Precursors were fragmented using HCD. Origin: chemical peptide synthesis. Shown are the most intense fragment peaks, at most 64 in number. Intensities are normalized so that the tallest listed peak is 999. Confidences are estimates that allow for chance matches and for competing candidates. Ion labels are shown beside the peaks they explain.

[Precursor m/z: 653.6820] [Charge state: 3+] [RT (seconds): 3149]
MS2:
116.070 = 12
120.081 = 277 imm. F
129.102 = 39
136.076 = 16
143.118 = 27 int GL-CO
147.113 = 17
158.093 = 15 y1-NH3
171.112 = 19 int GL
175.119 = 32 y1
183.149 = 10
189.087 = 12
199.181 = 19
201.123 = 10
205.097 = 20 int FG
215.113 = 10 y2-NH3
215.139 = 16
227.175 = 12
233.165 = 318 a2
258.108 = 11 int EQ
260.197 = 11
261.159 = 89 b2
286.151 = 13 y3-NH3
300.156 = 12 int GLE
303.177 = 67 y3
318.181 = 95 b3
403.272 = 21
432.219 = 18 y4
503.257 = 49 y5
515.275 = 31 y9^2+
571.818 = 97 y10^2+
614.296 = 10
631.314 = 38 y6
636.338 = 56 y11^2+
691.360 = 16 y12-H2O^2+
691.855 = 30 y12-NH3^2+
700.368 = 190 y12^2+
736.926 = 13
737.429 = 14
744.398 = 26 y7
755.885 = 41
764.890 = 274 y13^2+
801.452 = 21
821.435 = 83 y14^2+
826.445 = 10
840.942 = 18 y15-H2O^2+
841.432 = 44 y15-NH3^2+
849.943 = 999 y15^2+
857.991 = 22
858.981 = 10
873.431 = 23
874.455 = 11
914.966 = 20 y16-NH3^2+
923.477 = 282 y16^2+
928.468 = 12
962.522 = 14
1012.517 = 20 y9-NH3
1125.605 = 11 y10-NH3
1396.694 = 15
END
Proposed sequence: LFGLEQEIRELQAEAGR - confident
Theoretical neutral mass: 1958.0221 Da
Error: +1.0 ppm
Matched intensity: 89%
Observed mass: 1958.024 Da